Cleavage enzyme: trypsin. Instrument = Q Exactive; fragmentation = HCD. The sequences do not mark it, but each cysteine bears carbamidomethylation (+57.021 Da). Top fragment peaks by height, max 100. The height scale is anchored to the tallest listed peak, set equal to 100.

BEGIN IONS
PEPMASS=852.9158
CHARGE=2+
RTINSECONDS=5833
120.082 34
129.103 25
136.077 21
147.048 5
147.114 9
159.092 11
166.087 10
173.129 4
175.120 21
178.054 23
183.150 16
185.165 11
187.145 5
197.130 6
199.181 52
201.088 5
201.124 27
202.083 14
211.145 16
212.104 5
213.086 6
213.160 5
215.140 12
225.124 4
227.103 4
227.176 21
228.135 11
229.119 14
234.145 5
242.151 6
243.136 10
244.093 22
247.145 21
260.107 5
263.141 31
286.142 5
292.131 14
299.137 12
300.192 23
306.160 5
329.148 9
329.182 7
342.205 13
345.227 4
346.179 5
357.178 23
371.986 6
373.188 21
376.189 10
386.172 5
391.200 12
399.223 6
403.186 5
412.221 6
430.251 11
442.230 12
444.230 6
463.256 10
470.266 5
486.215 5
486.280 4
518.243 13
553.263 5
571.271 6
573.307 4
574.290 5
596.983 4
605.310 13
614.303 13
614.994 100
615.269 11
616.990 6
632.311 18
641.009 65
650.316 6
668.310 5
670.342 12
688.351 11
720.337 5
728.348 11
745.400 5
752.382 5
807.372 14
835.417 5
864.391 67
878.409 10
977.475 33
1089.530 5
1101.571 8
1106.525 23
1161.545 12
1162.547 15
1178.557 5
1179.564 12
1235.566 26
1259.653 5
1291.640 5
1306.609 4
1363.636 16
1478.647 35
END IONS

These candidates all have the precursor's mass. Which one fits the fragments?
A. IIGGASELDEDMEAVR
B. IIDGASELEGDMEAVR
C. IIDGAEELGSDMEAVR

C, peptide IIDGAEELGSDMEAVR.

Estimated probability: 0.99
Peak assignments:
y1	175.12
y3	345.23
y5	605.31
y6	720.34
y7	807.37
y8	864.39
y9	977.48
y10	1106.53
y11	1235.57
y12	1306.61
y13	1363.64
y14	1478.65
b2	227.18
b3	342.21
b4	399.22
b5	470.27
b7	728.35
a2	199.18
internal DGA	244.09
internal IDG	286.14
internal IDGA	357.18